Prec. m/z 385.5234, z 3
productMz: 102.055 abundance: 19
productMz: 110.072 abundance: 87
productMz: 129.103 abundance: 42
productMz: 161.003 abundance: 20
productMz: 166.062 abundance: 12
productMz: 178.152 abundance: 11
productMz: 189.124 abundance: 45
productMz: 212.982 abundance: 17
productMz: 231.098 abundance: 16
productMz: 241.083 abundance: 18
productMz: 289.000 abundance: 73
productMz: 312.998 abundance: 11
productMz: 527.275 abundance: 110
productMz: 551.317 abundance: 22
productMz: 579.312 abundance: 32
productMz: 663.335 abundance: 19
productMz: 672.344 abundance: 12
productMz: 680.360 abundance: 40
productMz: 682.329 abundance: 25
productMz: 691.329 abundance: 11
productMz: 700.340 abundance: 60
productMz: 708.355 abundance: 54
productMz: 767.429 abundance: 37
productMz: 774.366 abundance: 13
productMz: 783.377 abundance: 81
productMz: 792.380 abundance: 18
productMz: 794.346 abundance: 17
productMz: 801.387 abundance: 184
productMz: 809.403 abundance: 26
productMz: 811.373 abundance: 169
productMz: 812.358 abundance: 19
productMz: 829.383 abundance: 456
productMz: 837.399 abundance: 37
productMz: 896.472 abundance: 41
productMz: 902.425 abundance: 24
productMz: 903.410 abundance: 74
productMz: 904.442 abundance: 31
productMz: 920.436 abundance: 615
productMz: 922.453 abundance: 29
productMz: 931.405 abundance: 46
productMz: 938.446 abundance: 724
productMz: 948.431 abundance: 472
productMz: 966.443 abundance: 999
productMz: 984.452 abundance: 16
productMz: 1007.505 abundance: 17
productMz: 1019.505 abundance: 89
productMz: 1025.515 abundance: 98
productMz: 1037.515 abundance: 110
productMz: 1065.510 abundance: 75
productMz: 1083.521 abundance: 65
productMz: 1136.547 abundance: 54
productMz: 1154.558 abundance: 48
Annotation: {"y2": 189.124, "y6": 767.429, "y7": 896.472, "y8": 1025.515, "b5": 700.340, "b6": 829.383, "b7": 966.443, "b8": 1065.510, "y8-H2O": 1007.505, "b2-H2O": 241.083, "b5-H2O": 682.329, "b6-H2O": 811.373, "b6-NH3": 812.358, "b7-H2O": 948.431, "a1": 102.055, "a2": 231.098, "a5": 672.344, "a6": 801.387, "a7": 938.446, "a8": 1037.515, "precursor": 1154.558, "internal RREH": 579.312, "immonium H": 110.072}
Proposed peptide: EEERREHVA (very high, 99%)
Modified residues: none
Chemical formula: C46H75N17O18
Theoretical neutral mass: 1153.5476 Da
Error: +0.7 ppm
Backbone bonds with an ion: 7 of 8
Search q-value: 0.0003
Organism: Homo sapiens
Stretches of unproven order: none

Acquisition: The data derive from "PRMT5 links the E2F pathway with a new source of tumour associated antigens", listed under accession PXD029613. Origin (species): Homo sapiens. No digest: the peptides were measured without adding a protease. Recorded on Orbitrap Fusion Lumos.